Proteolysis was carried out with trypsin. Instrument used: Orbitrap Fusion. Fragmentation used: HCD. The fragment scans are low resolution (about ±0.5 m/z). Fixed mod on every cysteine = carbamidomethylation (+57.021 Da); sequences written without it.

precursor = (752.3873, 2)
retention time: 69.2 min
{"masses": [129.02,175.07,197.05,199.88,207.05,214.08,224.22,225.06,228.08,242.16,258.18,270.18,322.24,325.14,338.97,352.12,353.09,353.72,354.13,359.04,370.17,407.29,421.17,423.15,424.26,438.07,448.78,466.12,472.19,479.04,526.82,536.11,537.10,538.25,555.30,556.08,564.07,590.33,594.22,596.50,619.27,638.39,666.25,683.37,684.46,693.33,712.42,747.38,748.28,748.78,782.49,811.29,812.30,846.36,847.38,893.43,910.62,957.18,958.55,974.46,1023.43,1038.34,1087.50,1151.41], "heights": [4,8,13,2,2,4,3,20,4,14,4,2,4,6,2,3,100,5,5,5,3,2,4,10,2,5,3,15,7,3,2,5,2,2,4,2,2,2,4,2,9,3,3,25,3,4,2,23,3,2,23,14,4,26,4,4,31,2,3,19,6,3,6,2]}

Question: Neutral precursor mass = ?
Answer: Take the m/z, subtract 1.00728, multiply what remains by 2, and you get 1502.760 Da.

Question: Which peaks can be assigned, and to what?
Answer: 175.07 [y1 +R], 322.24 [y2 +M(ox)], 423.15 [y3 +T], 536.11 [y4 +L], 683.37 [y5 +M(ox)], 811.29 [y6 +Q], 910.62 [y7 +V], 225.06 [b2 +(pyro)-QL], 353.09 [b3 +Q], 466.12 [b4 +L], 594.22 [b5 +Q], 693.33 [b6 +V], 666.25 [y5-NH3], 893.43 [y7-NH3], 207.05 [b2-H2O], 197.05 [a2], 325.14 [a3], 424.26 [y3 13C], 537.10 [y4 13C], 684.46 [y5 13C], 812.30 [y6 13C]

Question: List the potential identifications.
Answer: (pyro)-QLQLQVQM(ox)LTM(ox)R (prob. 99%)

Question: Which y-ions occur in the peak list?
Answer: y1, y2, y3, y4, y5, y6 and y7.

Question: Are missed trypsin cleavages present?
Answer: The peptide contains none.

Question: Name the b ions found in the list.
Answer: b2, b3, b4, b5 and b6.